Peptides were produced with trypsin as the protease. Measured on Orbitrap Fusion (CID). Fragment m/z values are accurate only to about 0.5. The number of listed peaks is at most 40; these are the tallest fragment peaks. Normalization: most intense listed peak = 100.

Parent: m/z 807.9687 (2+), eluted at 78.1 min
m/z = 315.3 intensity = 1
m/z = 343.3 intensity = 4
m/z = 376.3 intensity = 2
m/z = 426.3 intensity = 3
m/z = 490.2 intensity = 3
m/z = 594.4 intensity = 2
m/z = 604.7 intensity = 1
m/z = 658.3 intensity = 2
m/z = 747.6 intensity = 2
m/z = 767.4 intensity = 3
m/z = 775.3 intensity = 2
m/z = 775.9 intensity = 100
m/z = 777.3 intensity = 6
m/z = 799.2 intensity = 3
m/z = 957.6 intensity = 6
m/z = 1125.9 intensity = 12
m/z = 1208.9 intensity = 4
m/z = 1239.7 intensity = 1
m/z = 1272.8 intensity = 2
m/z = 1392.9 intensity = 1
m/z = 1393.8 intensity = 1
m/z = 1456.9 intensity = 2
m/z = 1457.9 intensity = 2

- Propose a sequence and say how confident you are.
    (+229.16)-LM(+15.99)PAPLNQEK(+229.16) - confident

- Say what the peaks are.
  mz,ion
315.3,a1+
343.3,b1+
376.3,y1+
490.2,b2+
658.3,b4+
747.6,y4+
799.2,parent-H2O++
957.6,y6+
1125.9,y8+
1239.7,b9+

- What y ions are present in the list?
  y1, y4, y6 and y8.

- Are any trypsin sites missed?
  Count: 0.

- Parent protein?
  Calnexin 1 (PAPYR_8154, A0ABQ8UFE8), residues 151 to 160.

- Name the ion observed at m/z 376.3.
  mz=376.3; ion=y1+; description=the last residue (K), charge 1+